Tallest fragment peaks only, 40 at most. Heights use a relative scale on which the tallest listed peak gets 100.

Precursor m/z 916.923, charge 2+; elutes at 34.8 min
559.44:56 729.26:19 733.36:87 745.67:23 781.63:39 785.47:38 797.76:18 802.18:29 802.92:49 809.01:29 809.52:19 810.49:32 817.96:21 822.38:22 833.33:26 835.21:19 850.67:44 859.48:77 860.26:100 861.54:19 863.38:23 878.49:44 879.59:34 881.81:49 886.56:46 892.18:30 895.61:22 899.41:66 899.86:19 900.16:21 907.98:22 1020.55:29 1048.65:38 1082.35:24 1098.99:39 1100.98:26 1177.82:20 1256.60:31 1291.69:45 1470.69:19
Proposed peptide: AQNEVDGATDVC[Propionamide]PVSEK 0.40 or another sequence or form 0.60
Peak labels:
559.44 56 y5
729.26 19 ?
733.36 87 y6
745.67 23 ?
781.63 39 ?
785.47 38 b8
797.76 18 ?
802.18 29 ?
802.92 49 ?
809.01 29 ?
809.52 19 ?
810.49 32 ?
817.96 21 ?
822.38 22 ?
833.33 26 ?
835.21 19 ?
850.67 44 ?
859.48 77 ?
860.26 100 ?
861.54 19 ?
863.38 23 ?
878.49 44 ?
879.59 34 ?
881.81 49 y16(2+)
886.56 46 b9
892.18 30 ?
895.61 22 ?
899.41 66 ?
899.86 19 ?
900.16 21 ?
907.98 22 precursor-H2O(2+)
1020.55 29 ?
1048.65 38 y9
1082.35 24 ?
1098.99 39 ?
1100.98 26 ?
1177.82 20 ?
1256.60 31 b12-H2O
1291.69 45 y12
1470.69 19 b14

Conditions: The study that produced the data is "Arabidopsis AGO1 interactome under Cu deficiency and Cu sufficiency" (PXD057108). Sample from Arabidopsis thaliana. Experimental condition: strain: Col-0; material: seedlings; time: 12 days growth; extract: Strep-Tactin affinity purification of TST-AGO1 complexes. The enzyme used for digestion was trypsin. Measured on Orbitrap Fusion (CID). MS2 resolution: low (0.5 m/z tolerance).